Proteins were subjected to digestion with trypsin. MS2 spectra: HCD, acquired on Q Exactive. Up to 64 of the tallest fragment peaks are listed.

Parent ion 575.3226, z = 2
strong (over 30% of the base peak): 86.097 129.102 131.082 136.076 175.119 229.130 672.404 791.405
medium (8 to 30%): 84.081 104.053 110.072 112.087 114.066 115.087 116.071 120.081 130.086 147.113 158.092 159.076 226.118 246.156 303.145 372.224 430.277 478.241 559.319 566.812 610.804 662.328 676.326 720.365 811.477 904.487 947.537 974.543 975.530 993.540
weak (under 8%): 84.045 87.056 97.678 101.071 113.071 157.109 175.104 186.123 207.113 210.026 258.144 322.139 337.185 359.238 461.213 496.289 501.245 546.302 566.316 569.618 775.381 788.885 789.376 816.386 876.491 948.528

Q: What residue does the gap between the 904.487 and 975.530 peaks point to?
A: The separation is 71.043, consistent with alanine (A) at residue mass 71.037.

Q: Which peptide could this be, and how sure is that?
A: SAYRLEAIAR
P(correct): 0.99

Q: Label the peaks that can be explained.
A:
y1 175.119
Y immonium 136.076
L/I immonium 86.097
y6 672.404
a2 131.082
y2-NH3 229.130
b7 791.405
b9 975.530
y4 430.277
b8 904.487
y5 559.319
y1-NH3 158.092
b2 159.076
b6 720.365
y7-NH3 811.477
y8-NH3 974.543
R-NH3 immonium 112.087
b4 478.241
prec-NH3 2+ 566.812
y2 246.156
a8 876.491
E-H2O immonium 84.045
b4-NH3 461.213
prec-H2O 2+ 566.316
b3 322.139
y8 2+ 496.289
y1-H2O 157.109
y3 359.238

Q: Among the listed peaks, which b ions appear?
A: b2, b3, b4, b6, b7, b8 and b9.

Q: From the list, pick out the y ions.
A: y1, y2, y3, y4, y5, y6 and y8.